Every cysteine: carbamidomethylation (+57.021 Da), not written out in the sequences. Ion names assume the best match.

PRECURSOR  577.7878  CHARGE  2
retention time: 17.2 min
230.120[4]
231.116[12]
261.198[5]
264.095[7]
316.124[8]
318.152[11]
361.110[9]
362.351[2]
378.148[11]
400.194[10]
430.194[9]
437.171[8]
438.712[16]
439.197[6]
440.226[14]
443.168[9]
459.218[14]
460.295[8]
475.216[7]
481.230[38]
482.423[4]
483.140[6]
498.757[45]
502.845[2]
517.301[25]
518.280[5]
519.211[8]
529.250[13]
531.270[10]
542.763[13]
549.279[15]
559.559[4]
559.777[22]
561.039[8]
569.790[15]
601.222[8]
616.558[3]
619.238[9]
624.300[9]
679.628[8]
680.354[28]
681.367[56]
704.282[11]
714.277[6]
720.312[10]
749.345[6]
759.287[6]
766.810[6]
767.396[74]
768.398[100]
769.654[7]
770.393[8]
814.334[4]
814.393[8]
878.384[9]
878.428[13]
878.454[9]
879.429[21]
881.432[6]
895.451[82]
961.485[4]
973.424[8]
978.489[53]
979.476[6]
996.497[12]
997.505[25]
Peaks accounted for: y5 (517.301); y6 (680.354); y7 (767.396); y8 (895.451); y9 (996.497); y9²⁺ (498.757); y10²⁺ (549.279); b5 (475.216); y8-NH3 (878.428); y9-H2O (978.489); y9-NH3 (979.476); int(SYGE) (437.171)
Best candidate: GTTQSYGEAIK
Confidence in the match: 0.99
Could also be: none
Mods: none | Elemental formula: C49H79N13O19 | Calculated monoisotopic mass: 1153.5615 Da | Precursor error: -0.4 ppm | Cleavages seen: 6 of 10 | From protein: Multicopper oxidase, type 3 (Fjoh_3078, A5FFC4) | Position in protein: 298-308 | Species: Flavobacterium johnsoniae | Precursor neutral mass: 1153.561 Da | Order taken from the database: G7-K11

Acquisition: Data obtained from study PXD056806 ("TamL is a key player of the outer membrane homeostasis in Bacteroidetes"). Sampled organism(s): Flavobacterium johnsoniae. Experimental condition: medium: CYE medium. Digestion of the proteins employed trypsin. Acquisition instrument: timsTOF Pro.